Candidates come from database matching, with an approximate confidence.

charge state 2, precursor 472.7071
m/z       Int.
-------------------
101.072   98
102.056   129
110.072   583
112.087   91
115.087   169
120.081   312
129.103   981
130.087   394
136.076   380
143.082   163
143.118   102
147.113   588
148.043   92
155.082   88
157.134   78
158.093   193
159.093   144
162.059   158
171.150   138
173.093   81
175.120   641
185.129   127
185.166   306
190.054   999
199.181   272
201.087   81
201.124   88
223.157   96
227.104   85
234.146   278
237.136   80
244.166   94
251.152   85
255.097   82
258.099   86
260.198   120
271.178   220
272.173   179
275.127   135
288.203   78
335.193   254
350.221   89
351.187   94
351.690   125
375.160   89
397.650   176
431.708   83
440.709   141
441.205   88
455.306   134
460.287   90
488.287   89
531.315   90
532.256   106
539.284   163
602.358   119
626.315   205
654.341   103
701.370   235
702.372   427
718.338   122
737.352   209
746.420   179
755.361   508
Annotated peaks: 190.054: b1, 129.103: y1-H2O, 147.113: y1, 755.361: y7, 130.087: y1-NH3, 120.081: imm F, 234.146: y2, 335.193: y3, 737.352: y7-H2O, 626.315: y6, 539.284: y5, 162.059: a1, 440.709: p-CH4SO++, 102.056: imm E, 255.097: b2-CH4SO
Peptide: (+42.01)-M(+15.99)ESGFTSK (confidence 99%)
Molecular formula: C39H61N9O16S | Precursor error: +4.2 ppm | Intensity explained: 41% | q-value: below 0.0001 | Organism: Homo sapiens | Observed mass: 943.400 Da | Residues whose order the peaks leave open: G4-F5

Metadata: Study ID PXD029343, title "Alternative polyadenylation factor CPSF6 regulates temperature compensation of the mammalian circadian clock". The sample is from Homo sapiens. Sample details: strain: U-2 OS; material: cells. Digestion enzyme: trypsin. Spectra from Q Exactive HF, fragmentation method HCD.